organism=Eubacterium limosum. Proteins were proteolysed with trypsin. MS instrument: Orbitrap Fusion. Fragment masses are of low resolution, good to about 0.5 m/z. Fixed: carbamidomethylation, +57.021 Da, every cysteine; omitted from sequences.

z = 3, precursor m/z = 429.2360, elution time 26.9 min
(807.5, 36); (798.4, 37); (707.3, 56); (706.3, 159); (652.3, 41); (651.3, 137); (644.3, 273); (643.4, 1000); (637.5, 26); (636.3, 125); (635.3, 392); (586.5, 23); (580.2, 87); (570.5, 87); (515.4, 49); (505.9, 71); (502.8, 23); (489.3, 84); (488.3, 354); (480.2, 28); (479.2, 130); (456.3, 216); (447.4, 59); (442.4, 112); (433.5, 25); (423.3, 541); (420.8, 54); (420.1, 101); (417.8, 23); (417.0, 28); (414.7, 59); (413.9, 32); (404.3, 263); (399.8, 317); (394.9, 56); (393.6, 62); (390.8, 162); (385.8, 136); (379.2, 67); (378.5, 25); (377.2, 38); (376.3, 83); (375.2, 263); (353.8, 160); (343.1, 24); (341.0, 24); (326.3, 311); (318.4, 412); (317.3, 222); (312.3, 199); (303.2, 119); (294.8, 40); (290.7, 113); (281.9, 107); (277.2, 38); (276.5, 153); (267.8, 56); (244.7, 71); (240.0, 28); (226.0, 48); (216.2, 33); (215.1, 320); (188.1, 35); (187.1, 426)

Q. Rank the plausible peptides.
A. GNHGITAFIVEK [confident]

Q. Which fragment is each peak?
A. 240.0 is b_5^2 | 290.7 is b_6^2 | 317.3 is b_7-H2O^2 | 318.4 is y_5^2 | 326.3 is b_7^2 | 353.8 is y_6^2 | 375.2 is y_3 | 376.3 is y_3 13C | 390.8 is b_8-H2O^2 | 399.8 is b_8^2 | 404.3 is y_7^2 | 423.3 is prec-H2O^3 | 456.3 is b_9^2 | 479.2 is b_5 | 480.2 is b_5 13C | 488.3 is y_4 | 505.9 is b_10^2 | 570.5 is b_11^2 | 580.2 is b_6 | 635.3 is y_5 | 636.3 is y_5 13C | 651.3 is b_7 | 652.3 is b_7 13C | 706.3 is y_6 | 707.3 is y_6 13C | 798.4 is b_8 | 807.5 is y_7